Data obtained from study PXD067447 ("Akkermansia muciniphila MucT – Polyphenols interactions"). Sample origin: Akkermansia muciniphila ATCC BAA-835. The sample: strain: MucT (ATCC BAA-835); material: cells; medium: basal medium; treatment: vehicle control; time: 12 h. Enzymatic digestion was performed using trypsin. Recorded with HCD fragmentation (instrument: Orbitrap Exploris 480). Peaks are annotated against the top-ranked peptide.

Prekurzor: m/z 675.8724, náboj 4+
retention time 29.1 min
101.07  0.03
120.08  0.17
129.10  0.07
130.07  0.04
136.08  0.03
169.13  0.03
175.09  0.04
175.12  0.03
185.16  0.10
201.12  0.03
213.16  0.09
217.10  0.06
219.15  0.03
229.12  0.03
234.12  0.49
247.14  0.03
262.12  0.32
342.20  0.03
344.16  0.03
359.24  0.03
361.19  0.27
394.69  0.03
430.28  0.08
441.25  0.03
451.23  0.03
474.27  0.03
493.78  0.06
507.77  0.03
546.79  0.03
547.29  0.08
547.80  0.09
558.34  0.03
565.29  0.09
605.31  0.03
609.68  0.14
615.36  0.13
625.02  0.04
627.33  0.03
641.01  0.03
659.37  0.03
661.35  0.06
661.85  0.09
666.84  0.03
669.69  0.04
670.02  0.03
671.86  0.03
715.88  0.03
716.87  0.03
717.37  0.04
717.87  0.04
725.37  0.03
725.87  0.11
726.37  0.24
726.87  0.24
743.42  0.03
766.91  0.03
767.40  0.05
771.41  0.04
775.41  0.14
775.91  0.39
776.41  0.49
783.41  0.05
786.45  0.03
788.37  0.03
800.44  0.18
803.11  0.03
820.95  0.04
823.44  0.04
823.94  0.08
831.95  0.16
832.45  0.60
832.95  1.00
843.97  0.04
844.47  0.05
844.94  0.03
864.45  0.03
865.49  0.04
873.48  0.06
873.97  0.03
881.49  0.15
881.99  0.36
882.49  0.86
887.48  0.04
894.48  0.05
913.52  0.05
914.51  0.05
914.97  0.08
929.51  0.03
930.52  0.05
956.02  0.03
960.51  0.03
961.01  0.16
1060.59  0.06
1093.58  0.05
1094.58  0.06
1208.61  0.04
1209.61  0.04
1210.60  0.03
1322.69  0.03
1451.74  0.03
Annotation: 175.12: y1 | 359.24: y3 | 430.28: y4 | 558.34: y5 | 615.36: y6 | 743.42: y7 | 800.44: y8 | 913.52: y9 | 1060.59: y10 | 786.45: y15(2+) | 843.97: y16(2+) | 788.37: b7 | 394.69: b7(2+) | 451.23: b8(2+) | 507.77: b9(2+) | 565.29: b10(2+) | 771.41: b14(2+) | 820.95: b15(2+) | 894.48: b16(2+) | 783.41: y8-NH3 | 101.07: a2 | 120.08: imm F | 844.47: y16(2+) M+1
Matches:
  AGMERKDLLDINGKVFIGQGQAIAR: strong, 90%
Modified residues: none
Chemical formula: C117H198N36O35S
Theoretical neutral mass: 2699.4541 Da
Precursor error: +2.4 ppm
Bond coverage: 14 of 24
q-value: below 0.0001
Protein: Malate dehydrogenase (mdh, B2UKY5)
Protein's organism: Akkermansia muciniphila
Order not shown by the fragments: A1-D7, I11-K14, I23-A24